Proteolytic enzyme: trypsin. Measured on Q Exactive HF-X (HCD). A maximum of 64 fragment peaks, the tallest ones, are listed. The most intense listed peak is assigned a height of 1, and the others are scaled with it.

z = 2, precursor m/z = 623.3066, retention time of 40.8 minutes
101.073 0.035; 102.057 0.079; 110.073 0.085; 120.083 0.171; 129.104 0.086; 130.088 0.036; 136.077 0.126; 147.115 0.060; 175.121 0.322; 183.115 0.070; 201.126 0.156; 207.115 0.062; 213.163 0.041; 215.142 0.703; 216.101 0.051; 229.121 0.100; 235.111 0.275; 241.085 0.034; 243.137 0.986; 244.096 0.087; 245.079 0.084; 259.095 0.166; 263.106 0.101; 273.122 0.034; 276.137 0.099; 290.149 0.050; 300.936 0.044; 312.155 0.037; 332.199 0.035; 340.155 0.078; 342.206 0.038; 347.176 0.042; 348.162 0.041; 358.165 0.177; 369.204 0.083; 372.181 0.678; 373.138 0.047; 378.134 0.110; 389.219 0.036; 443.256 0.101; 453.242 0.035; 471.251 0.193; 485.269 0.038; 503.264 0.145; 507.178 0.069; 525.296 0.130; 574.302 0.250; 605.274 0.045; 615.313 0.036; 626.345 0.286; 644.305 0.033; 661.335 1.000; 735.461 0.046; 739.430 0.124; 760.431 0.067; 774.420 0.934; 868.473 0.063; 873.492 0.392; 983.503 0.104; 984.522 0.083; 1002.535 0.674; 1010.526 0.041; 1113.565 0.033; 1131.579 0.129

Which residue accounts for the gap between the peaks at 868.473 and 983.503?
The interval measures 115.030 and matches asparagine (N) with deamidation, residue mass 115.027.

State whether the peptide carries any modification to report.
Yes, it bears deamidation on N3.

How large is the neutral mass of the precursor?
Take the m/z, subtract 1.00728, multiply what remains by 2, and you get 1244.599 Da.

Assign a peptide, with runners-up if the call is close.
1. DFN(+0.98)EITGVGHR | confident, 99%

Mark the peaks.
m/z 175.121: y(1)+
m/z 369.204: y(3)+
m/z 525.296: y(5)+
m/z 626.345: y(6)+
m/z 739.430: y(7)+
m/z 868.473: y(8)+
m/z 983.503: y(9)+
m/z 263.106: b(2)+
m/z 378.134: b(3)+
m/z 507.178: b(4)+
m/z 235.111: a(2)+
m/z 102.057: immonium E
m/z 110.073: immonium H
m/z 120.083: immonium F

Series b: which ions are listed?
b2, b3 and b4.

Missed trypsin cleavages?
No site was missed.

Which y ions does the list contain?
y1, y3, y5, y6, y7, y8 and y9.

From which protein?
Acetate kinase (ackA, A0AB35FXS6, Leuconostoc gelidum), residues 102 to 112; number of other genes with the same peptide: 1.